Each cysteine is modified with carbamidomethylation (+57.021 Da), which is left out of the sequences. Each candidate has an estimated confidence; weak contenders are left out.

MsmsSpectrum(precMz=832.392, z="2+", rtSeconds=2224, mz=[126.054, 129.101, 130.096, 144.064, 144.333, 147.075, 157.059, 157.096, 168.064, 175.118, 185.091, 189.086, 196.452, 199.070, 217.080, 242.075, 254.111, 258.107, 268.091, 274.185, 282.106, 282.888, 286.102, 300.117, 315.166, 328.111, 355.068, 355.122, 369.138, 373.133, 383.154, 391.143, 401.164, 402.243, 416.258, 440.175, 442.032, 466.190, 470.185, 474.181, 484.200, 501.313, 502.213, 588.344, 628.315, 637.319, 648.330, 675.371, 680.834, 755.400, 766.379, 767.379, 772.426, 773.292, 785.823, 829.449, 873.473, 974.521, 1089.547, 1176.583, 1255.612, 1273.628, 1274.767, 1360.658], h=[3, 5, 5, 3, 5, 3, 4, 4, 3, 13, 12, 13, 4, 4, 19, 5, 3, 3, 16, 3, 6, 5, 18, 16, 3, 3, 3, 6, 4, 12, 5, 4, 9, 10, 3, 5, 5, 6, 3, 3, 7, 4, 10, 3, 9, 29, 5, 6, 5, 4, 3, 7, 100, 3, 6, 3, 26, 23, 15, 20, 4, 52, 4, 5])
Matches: {"DTSSPSDTTPSSVQVR": "99%"}
Elemental formula: C66H110N20O30; Share of listed intensity explained: 76%; Bonds covered: 14 of 15; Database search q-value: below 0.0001; Protein match: Extended synaptotagmin 2 (ESYT2, A0A671Z2Z0); Location: 608-623; Organism: Sparus aurata; Observed mass: 1662.769 Da; Order not shown by the fragments: D1-T2
Interpreted peaks: 175.118: y_1 | 274.185: y_2 | 402.243: y_3 | 501.313: y_4 | 588.344: y_5 | 675.371: y_6 | 772.426: y_7 | 873.473: y_8 | 974.521: y_9 | 1089.547: y_10 | 1176.583: y_11 | 1273.628: y_12 | 637.319: y_12^2+ | 1360.658: y_13 | 680.834: y_13^2+ | 217.080: b_2 | 391.143: b_4 | 755.400: y_7-17 | 1255.612: y_12-18 | 628.315: y_12-18^2+ | 199.070: b_2-18 | 286.102: b_3-18 | 373.133: b_4-18 | 470.185: b_5-18 | 773.292: b_8-18 | 189.086: a_2 | 157.096: int SP-28 | 185.091: int SP | 282.106: int PSD-18 | 300.117: int PSD | 315.166: int SVQ | 401.164: int PSDT | 502.213: int PSDTT

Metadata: Source organism: Sparus aurata. Experimental condition: material: skin mucus; treatment: repeated net-handling. For digestion, trypsin was used. The spectra were recorded on Q Exactive.